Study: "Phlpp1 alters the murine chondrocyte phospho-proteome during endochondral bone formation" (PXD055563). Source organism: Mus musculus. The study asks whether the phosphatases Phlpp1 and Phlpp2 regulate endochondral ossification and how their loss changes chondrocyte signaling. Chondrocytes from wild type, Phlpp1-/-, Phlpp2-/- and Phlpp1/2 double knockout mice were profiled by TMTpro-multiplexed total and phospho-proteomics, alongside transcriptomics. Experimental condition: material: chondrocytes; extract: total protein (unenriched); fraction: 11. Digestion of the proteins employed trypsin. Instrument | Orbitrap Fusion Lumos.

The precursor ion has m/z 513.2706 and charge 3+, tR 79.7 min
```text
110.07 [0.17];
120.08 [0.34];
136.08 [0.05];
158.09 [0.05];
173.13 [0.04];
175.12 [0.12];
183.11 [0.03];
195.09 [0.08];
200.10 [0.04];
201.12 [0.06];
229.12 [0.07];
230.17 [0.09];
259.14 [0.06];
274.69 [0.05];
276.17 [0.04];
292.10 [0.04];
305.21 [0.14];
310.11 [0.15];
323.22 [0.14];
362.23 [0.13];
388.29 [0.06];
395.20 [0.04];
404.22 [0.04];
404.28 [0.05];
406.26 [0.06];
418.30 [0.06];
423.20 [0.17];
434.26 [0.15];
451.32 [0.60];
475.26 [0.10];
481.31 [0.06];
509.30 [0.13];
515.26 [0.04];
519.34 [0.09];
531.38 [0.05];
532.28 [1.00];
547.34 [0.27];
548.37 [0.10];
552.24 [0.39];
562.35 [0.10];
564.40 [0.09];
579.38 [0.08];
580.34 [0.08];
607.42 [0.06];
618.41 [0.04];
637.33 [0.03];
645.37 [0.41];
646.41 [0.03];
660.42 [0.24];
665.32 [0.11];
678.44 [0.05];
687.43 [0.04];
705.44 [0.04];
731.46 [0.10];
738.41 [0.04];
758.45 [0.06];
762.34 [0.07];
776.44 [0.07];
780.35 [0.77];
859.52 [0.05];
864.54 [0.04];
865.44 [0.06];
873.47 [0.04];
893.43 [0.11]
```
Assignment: HGDLELDILGAQTR - 0.99
Modified residues: none
Formula: C65H108N20O23
Monoisotopic mass: 1536.7896 Da
Share of listed intensity explained: 53%
Backbone bonds with an ion: 12 of 13
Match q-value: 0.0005
Order not shown by the fragments: H1-G2
Peak annotations: 110.07 is immonium H; 158.09 is y1-NH3; 175.12 is y1; 195.09 is b2; 200.10 is internal AQ; 201.12 is internal DL-CO; 229.12 is internal DL; 259.14 is y2-NH3; 276.17 is y2; 292.10 is b3-H2O; 310.11 is b3; 395.20 is a4; 404.22 is y3; 423.20 is b4; 475.26 is y4; 515.26 is y5-NH3; 532.28 is y5; 552.24 is b5; 637.33 is a6; 645.37 is y6; 665.32 is b6; 758.45 is y7; 762.34 is b7-H2O; 780.35 is b7; 865.44 is a8; 873.47 is y8; 893.43 is b8